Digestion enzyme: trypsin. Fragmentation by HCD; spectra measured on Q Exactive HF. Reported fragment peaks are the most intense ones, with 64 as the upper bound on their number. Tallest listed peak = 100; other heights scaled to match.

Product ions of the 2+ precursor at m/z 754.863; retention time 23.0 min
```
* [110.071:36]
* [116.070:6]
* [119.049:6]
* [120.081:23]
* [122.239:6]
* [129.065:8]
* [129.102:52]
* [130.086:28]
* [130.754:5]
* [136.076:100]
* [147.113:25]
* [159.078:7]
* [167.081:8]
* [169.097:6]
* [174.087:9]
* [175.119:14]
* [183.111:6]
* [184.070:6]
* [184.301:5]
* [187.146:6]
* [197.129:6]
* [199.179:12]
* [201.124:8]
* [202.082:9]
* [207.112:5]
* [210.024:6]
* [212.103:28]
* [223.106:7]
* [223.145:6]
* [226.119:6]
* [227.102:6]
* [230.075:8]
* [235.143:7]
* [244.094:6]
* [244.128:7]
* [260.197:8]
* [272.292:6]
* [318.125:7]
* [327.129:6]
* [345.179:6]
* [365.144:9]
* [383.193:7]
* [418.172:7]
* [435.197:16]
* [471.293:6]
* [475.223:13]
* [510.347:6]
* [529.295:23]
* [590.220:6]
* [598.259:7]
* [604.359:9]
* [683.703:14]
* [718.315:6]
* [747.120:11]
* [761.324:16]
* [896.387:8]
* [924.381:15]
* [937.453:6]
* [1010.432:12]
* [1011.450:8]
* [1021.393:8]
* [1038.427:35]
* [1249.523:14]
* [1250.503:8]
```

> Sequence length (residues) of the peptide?
The peptide has 11 residues.

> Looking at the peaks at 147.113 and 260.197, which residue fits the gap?
The interval measures 113.084 and matches leucine or isoleucine (L/I), residue mass 113.084.

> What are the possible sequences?
1) RYDYYYNPNIK (high)

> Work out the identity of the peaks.
y1-H2O (129.102) | y1-NH3 (130.086) | imm Y (136.076) | y1 (147.113) | y2 (260.197) | b3-NH3 (418.172) | b3 (435.197) | y4 (471.293) | b4 (598.259) | b5 (761.324) | a6 (896.387) | b6 (924.381) | a7 (1010.432) | b7-NH3 (1021.393) | b7 (1038.427) | b9 (1249.523)

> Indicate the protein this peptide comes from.
Serine/threonine-protein phosphatase PGAM5, mitochondrial (PF3D7_0413500, Q8I1V2), residues 74 to 84.

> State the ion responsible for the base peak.
The ion at m/z 136.076 is imm Y, corresponding to the immonium ion of tyrosine.

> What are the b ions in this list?
b3, b4, b5, b6, b7 and b9.